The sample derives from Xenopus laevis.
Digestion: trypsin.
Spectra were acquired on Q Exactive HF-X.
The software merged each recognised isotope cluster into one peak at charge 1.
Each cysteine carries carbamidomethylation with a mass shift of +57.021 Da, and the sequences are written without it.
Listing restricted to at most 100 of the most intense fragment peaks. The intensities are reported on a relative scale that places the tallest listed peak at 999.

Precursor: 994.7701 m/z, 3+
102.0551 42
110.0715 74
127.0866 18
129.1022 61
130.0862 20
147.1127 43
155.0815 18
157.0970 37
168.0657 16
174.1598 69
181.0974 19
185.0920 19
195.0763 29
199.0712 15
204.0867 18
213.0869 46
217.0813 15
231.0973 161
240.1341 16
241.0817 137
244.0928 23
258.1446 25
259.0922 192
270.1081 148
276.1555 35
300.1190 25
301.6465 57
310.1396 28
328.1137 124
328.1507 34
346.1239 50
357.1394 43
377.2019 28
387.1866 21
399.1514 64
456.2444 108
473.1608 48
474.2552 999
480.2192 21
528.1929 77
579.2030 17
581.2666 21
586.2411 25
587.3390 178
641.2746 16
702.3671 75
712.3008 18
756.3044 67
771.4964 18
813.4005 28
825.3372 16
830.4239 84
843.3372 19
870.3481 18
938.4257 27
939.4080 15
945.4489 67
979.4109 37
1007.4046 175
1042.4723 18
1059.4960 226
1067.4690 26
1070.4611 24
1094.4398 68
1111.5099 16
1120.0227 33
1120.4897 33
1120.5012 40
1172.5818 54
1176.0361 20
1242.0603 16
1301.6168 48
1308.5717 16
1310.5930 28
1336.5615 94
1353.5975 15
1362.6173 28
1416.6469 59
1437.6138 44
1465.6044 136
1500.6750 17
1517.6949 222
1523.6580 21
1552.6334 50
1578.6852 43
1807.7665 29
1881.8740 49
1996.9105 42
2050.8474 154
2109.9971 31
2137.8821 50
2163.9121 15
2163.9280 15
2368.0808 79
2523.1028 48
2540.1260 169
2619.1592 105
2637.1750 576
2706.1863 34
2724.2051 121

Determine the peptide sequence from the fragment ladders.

Taking the precursor at m/z 994.7701 with its charge of 3+, we get a neutral mass of 2981.288 Da.

With water plus a proton (19.018) as the starting point, the y ladder from the C-terminus reads:
y1 147.1127: +128.0949 = K
y2 276.1555: +129.0428 = E
y3 377.2019: +101.0464 = T
y4 474.2552: +97.0533 = P
y5 587.3390: +113.0838 = L/I
y6 702.3671: +115.0281 = D
y7 830.4239: +128.0568 = Q
y8 945.4489: +115.0250 = D
y9 1059.4960: +114.0471 = N
y10 1172.5818: +113.0858 = L/I
y11 1301.6168: +129.0350 = E
y12 1416.6469: +115.0301 = D
y13 1517.6949: +101.0480 = T
y? 1881.8740: +364.1791 = a stretch that the mass alone does not identify
y? 1996.9105: +115.0365 = D
y? 2109.9971: +113.0866 = L/I
y? 2368.0808: +258.0837 = possibly E + E
y? 2540.1260: +172.0452 = possibly D + G (order not shown)
y? 2637.1750: +97.0490 = P
y? 2724.2051: +87.0301 = S
Remaining mass between the last y ion and MH+: 258.09 = possibly E + E

b ions read from the N-terminal end; the starting point is a proton (1.007):
b2 259.0922: +258.0849 = possibly E + E
b3 346.1239: +87.0317 = S
b? 1465.6044: +1119.4805 = a stretch that the mass alone does not identify

Combined: <gap 258.0849>SP<gap 172.0452><gap 258.0837>LD<gap 364.1791>TDELNDQDLPTEK. These steps give only the mass of each gap. Read L as L or I.

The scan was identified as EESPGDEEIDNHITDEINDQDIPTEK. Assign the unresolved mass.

258.0849: EE, 258.085 by calculation
172.0452: GD, 172.048 by calculation
258.0837: EE, 258.085 by calculation
364.1791: NHI, 364.186 by calculation
Whole peptide: calculated 2981.290 Da, measured 2981.288.

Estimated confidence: secure, 99%
Explained peaks: a1 = 102.0551, immonium H = 110.0715, internal PG-CO = 127.0866, y1-H2O = 129.1022, y1-NH3 = 130.0862, y1 = 147.1127, internal PG = 155.0815, internal SP-CO = 157.0970, internal SP = 185.0920, internal ES-H2O = 199.0712, internal ES = 217.0813, a2 = 231.0973, b2-H2O = 241.0817, internal DQ = 244.0928, y2-H2O = 258.1446, b2 = 259.0922, internal PGD = 270.1081, y2 = 276.1555, internal PTE-H2O = 310.1396, b3-H2O = 328.1137, internal PTE = 328.1507, b3 = 346.1239, internal SPGD = 357.1394, y3 = 377.2019, internal PGDE = 399.1514, y4-H2O = 456.2444, internal NDQD = 473.1608, y4 = 474.2552, internal IDNH = 480.2192, internal PGDEE = 528.1929, y5 = 587.3390, internal PGDEEI = 641.2746, y6 = 702.3671, y7-NH3 = 813.4005, y7 = 830.4239, y8 = 945.4489, y9-NH3 = 1042.4723, y9 = 1059.4960, y19-NH3^2 = 1111.5099, y19^2 = 1120.0227, y10 = 1172.5818, y20-NH3^2 = 1176.0361, y21^2 = 1242.0603, y11 = 1301.6168, y24-H2O^2 = 1353.5975, y24^2 = 1362.6173, y12 = 1416.6469, a13 = 1437.6138, b13 = 1465.6044, y13-NH3 = 1500.6750, y13 = 1517.6949, y16 = 1881.8740, y17 = 1996.9105, y18 = 2109.9971, y20 = 2368.0808, y22-NH3 = 2523.1028, y22 = 2540.1260, y23-H2O = 2619.1592, y23 = 2637.1750, y24-H2O = 2706.1863, y24 = 2724.2051